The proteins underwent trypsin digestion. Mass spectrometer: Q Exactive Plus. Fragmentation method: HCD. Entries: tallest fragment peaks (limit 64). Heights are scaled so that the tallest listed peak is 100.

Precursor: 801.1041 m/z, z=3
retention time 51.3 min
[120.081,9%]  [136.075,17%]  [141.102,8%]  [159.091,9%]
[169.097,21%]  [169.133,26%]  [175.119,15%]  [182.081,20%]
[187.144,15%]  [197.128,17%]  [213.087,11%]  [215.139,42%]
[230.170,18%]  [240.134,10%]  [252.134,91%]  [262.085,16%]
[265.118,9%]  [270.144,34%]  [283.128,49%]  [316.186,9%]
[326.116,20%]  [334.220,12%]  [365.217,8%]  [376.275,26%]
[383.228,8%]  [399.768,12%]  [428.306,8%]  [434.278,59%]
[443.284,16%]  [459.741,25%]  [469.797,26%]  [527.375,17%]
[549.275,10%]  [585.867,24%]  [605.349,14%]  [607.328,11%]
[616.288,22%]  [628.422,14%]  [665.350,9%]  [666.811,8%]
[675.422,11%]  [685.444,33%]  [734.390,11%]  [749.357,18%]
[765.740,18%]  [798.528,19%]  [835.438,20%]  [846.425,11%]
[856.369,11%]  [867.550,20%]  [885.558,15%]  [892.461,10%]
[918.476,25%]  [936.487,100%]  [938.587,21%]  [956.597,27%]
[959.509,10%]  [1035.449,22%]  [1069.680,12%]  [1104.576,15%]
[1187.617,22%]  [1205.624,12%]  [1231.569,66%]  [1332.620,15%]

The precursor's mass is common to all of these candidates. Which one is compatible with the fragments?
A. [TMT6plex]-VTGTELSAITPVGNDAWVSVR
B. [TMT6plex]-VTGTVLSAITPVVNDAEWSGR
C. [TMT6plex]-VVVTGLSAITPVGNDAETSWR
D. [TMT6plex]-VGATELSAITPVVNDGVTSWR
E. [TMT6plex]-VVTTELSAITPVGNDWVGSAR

[TMT6plex]-VVVTGLSAITPVGNDAETSWR, listed as C. Ion matches (b and y): 1 for A, 1 for B, 16 for C, 2 for D and 2 for E.

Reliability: 99%
Peaks accounted for:
175.119	y1
549.275	y4
749.357	y6
1035.449	y9
1231.569	y11
616.288	y11++
1332.620	y12
666.811	y12++
428.306	b2
527.375	b3
628.422	b4
685.444	b5
798.528	b6
885.558	b7
956.597	b8
1069.680	b9
867.550	b7-H2O
938.587	b8-H2O
383.228	internal AITP
159.091	imm. W
230.170	tag ion